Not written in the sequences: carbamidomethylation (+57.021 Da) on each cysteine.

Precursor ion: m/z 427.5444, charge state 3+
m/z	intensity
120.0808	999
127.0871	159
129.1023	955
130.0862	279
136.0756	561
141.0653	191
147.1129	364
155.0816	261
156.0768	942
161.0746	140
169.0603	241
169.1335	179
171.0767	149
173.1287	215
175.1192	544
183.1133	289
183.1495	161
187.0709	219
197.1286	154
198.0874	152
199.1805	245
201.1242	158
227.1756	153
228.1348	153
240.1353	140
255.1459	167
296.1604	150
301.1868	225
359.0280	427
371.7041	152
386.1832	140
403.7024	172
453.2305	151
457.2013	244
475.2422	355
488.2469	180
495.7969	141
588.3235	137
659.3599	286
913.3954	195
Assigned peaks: {"156.0768": "y(1)", "255.1459": "y(2)", "913.3954": "b(8)", "457.2013": "b(8)^2", "120.0808": "immonium F"}
Sequences that fit: {"ERHDGGFNIVH": "40%"}
Measured neutral mass: 1279.611 Da

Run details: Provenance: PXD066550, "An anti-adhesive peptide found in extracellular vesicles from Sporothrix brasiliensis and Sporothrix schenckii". Source organism: Sporothrix sp. EVs lyophilized, bead-lysed in 8 M urea, reduced (DTT), alkylated (iodoacetamide), trypsin-digested, stage-tip desalted; nanoLC C18 90-min gradient on Orbitrap Exploris 480, DDA with HCD. Enzymatic digestion was performed using trypsin. Data were collected with HCD fragmentation on Orbitrap Exploris 480.